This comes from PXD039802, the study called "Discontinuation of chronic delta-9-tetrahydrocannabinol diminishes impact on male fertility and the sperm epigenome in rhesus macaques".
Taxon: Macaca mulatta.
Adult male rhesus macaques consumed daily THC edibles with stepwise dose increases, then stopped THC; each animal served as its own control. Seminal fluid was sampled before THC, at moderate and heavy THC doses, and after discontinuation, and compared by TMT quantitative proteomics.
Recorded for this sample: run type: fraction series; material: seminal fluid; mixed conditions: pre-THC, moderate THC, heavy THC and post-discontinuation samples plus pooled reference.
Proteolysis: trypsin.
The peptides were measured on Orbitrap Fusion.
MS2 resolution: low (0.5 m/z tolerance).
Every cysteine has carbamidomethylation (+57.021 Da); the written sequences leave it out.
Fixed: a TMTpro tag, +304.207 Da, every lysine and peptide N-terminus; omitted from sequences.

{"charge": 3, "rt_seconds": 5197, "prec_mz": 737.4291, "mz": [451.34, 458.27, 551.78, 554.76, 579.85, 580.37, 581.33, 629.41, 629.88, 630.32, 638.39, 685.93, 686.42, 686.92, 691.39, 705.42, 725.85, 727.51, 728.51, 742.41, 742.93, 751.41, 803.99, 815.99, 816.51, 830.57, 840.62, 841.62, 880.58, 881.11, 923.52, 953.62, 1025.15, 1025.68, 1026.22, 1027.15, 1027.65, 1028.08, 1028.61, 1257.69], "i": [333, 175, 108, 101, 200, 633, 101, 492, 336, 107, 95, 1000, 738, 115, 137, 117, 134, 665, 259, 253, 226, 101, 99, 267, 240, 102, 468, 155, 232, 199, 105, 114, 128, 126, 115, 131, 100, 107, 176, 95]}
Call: LRPEDNEVILFEK
Estimated confidence: 99%
Molecular formula: C88[13C]14H166N20[15N]4O29
Precursor error: +2.3 ppm
Share of listed intensity explained: 58%
Backbone bonds with an ion: 7 of 12
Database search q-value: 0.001
Neutral mass: 2209.265 Da
Peptide ends: one end was not made by the enzyme
Order not shown by the fragments: L1-D5, N6-E7
Peak identities:
* 451.34 = y1
* 580.37 = y2
* 727.51 = y3
* 840.62 = y4
* 953.62 = y5
* 458.27 = b5(2+)
* 579.85 = b7(2+)
* 1257.69 = b8
* 629.41 = b8(2+)
* 685.93 = b9(2+)
* 742.41 = b10(2+)
* 815.99 = b11(2+)
* 880.58 = b12(2+)
* 581.33 = y2+i
* 728.51 = y3+i
* 841.62 = y4+i